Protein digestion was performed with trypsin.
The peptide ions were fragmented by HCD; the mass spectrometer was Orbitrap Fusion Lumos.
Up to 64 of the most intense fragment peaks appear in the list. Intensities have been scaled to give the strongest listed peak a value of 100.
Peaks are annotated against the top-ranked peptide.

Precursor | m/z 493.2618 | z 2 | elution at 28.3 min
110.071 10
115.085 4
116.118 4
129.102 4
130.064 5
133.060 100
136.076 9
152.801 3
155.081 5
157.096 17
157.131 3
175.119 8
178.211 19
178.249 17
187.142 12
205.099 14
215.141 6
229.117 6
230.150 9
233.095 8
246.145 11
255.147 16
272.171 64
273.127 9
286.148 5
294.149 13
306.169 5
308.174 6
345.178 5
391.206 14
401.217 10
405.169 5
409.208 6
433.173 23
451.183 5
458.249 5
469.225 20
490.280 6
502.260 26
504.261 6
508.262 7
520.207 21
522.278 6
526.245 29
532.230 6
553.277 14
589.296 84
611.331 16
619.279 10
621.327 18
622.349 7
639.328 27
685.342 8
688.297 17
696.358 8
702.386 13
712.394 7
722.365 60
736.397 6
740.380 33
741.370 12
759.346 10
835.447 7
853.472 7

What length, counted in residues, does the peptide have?
It contains 9 residues.

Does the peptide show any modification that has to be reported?
None.

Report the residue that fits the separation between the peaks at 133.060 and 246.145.
The observed gap, 113.085, agrees with the residue mass of leucine or isoleucine (L/I), 113.084.

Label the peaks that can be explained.
- y1 +N, 133.060
- y2 +L, 246.145
- b2 +TM, 233.095
- b4 +VH, 469.225
- b5 +G, 526.245
- b6 +I, 639.328
- b7 +T, 740.380
- b8 +L, 853.472
- y2-NH3, 229.117
- y7-NH3, 736.397
- b6-H2O, 621.327
- b7-H2O, 722.365
- b8-H2O, 835.447
- a2, 205.099
- a6, 611.331
- internal HGI, 308.174
- Imm-H, 110.071

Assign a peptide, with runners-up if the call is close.
TMVHGITLN [confident, 99%]

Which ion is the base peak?
The signal at m/z 133.060 corresponds to y1, namely the last residue (N), charge 1+.

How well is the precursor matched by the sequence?
The theoretical m/z is 493.2604, which gives an error of +2.8 ppm.

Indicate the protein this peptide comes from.
Uncharacterized protein (I4F81_010327, A0ACC3CC42, Pyropia yezoensis), residues 234 to 242.

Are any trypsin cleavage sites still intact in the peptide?
Missed sites: 0.